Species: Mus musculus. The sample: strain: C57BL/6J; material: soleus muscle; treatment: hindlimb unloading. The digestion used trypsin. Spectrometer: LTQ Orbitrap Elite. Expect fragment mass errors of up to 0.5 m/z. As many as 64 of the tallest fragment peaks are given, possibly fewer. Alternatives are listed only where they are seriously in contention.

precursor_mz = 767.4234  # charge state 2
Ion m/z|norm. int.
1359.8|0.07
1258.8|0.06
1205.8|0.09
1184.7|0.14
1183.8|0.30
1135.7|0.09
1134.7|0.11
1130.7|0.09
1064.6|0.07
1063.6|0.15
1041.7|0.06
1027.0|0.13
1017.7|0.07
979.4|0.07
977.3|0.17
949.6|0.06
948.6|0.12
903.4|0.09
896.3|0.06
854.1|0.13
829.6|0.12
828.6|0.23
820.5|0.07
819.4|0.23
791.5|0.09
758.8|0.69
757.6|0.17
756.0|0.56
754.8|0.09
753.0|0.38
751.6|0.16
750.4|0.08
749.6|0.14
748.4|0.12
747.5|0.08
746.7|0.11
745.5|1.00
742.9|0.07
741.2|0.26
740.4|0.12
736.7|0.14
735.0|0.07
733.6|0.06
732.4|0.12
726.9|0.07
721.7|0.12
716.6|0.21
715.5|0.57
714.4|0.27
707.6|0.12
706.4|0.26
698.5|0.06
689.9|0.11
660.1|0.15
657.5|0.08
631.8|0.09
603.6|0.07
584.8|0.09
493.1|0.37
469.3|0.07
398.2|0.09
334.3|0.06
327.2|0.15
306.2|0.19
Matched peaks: 306.2 a2, 334.3 b2, 493.1 y8++, 657.5 y11++, 698.5 y6-NH3, 706.4 b5, 715.5 y6, 716.6 y6 13C, 758.8 p-H2O++, 791.5 a6, 819.4 b6, 820.5 b6 13C, 828.6 y7, 829.6 y7 13C, 1017.7 b8, 1130.7 b9, 1183.8 y10-NH3, 1184.7 y10-NH3 13C, 1258.8 b10, 1359.8 b11
Proposed peptides: {"[Carbamidomethyl]-YLSERIPTLQTR": "80%"}